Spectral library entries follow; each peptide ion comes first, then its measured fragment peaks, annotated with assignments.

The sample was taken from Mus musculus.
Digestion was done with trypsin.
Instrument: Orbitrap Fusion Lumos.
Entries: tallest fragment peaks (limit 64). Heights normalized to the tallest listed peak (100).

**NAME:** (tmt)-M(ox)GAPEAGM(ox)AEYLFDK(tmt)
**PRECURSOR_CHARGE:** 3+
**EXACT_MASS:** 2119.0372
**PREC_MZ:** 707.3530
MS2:
[101.071,8]
[102.055,17] immonium E
[110.071,8]
[120.081,18] immonium F
[136.076,17] immonium Y
[141.102,10] AP-CO internal
[169.097,11] AP internal
[175.119,9]
[178.323,51]
[199.108,10] PE-CO internal
[201.087,10] EA internal
[212.103,8]
[227.102,15] PE internal
[230.170,72] intact tag
[240.098,11] EAG-H2O internal
[241.082,17]
[258.108,9] EAG internal
[259.092,8]
[270.108,8]
[317.203,7]
[324.155,9]
[343.254,9]
[366.182,8]
[376.275,100] y1
[385.135,14]
[401.701,15]
[430.212,40]
[433.297,8]
[439.182,13]
[447.312,20]
[473.328,8]
[489.359,8]
[491.302,32] y2
[503.730,28]
[505.264,30] b3
[505.318,7]
[539.248,9] YLFD internal
[577.296,7]
[636.262,11]
[636.400,8]
[638.371,70] y3
[667.367,11]
[671.391,8]
[674.439,8]
[674.679,36]
[674.716,8]
[679.304,11]
[679.441,10]
[687.352,7]
[731.359,31] b5
[747.913,8]
[748.409,8]
[751.454,36] y4
[758.386,8]
[783.428,7]
[795.420,8] b7-CH4SO
[802.395,17] b6
[841.408,10] b7-H2O
[859.416,43] b7
[888.433,10]
[914.517,34] y5
[1006.452,13] b8
[1043.559,10] y6
[1206.530,9] b10
Confidence in the match: 99%

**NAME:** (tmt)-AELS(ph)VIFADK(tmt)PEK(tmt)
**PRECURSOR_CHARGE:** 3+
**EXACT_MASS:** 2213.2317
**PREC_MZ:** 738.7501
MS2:
[110.071,2]
[120.080,3] immonium F
[178.324,16]
[188.159,1]
[230.170,19] intact tag
[245.095,2]
[248.180,2]
[273.212,2] a1
[301.207,4] b1
[313.243,2]
[376.275,6] y1
[415.281,2]
[427.131,2]
[430.250,7] b2
[473.328,2]
[480.317,20] y4++
[496.322,1]
[505.318,2] y2
[537.831,2] y5++
[538.163,2]
[543.333,2] b3
[544.330,1] ADK(tmt) internal
[553.336,4]
[573.349,3] y6++
[602.370,12] y3
[612.355,5] b4-H3PO4
[617.365,11]
[643.354,2]
[646.884,5] y7++
[668.389,2]
[676.902,2]
[682.386,1]
[683.428,2]
[684.375,1]
[690.900,8]
[700.422,6]
[703.428,1] y8++
[706.091,27] precursor-H3PO4+++
[706.426,100]
[710.875,2]
[711.422,4] b5-H3PO4
[712.095,10]
[712.429,37]
[733.079,3] precursor-NH3+++
[747.441,7]
[752.958,1] y9++
[753.461,2] y9++ isotope
[757.951,3] b10-H3PO4++
[787.472,1] y10-H3PO4++
[787.972,2] y10-H3PO4++ isotope
[802.498,2]
[804.515,2]
[809.394,2] b5
[824.506,3] b6-H3PO4
[844.513,3]
[944.554,5]
[971.569,4] b7-H3PO4
[979.569,3]
[980.070,12]
[988.569,2]
[989.578,4]
[991.079,2]
[1029.063,1]
[1157.639,6] b9-H3PO4
Confidence in the match: 99%

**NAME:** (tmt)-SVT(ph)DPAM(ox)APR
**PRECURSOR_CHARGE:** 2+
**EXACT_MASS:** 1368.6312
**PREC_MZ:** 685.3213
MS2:
[175.119,3] y1
[176.159,1]
[178.323,4]
[212.139,1]
[229.129,1]
[230.170,8] intact tag
[239.094,1]
[255.145,9] y2-NH3
[270.155,3]
[272.171,5] y2
[289.207,4] a1
[317.202,8] b1
[326.182,3] y3-NH3
[343.208,3] y3
[355.069,2]
[356.070,2]
[356.197,1]
[359.028,4]
[388.275,3] a2
[391.715,2]
[416.270,5] b2
[430.088,1]
[469.251,1]
[499.306,13] b3-H3PO4
[516.333,1]
[542.348,2]
[567.311,2]
[594.334,68] y6-CH4SO
[595.330,8]
[596.323,2]
[604.334,100]
[613.339,38]
[614.333,54] b4-H3PO4
[627.328,9]
[628.821,3]
[632.344,15]
[636.333,57] precursor-H3PO4++
[640.322,3]
[644.317,3]
[645.339,36]
[653.322,20] precursor-CH4SO++
[658.333,34] y6
[676.316,3] precursor-H2O++
[694.299,1] b4-H2O
[709.361,4] y7-CH4SO
[712.310,11] b4
[773.358,3] y7
[782.423,4] b6-H3PO4
[792.361,3]
[792.401,1]
[856.395,2] y8-H3PO4
[865.459,2]
[880.399,1] b6
[891.465,2]
[929.460,1] b7-H3PO4
[936.496,2]
[978.497,2]
[1000.495,1] b8-H3PO4
[1049.532,2]
[1050.532,6]
[1052.543,2]
[1053.541,4]
[1114.530,4]
[1117.538,2]
Confidence in the match: 99%